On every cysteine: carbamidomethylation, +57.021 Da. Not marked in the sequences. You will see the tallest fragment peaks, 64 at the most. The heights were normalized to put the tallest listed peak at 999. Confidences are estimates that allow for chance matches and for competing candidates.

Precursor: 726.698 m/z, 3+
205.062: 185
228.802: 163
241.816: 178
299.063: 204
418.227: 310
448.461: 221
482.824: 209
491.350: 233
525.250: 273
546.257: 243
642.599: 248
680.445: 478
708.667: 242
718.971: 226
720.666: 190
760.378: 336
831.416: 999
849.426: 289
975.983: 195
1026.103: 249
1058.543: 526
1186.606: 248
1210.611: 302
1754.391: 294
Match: M[Oxidation]GIDISVLM[Oxidation]GANIANEVAAEK
How sure: probable, 90%
Calculated monoisotopic mass: 2177.0708 Da | Matched intensity: 40%
Ion assignments: y8 (831.416); y10 (1058.543); y7 (760.378); y4 (418.227); y12 (1186.606); b5 (546.257); b2 (205.062)

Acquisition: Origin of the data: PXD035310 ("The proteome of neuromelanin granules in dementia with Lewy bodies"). Source species: Homo sapiens. Proteins were cut into peptides with trypsin. How were the spectra acquired? On Orbitrap Fusion Lumos, using HCD.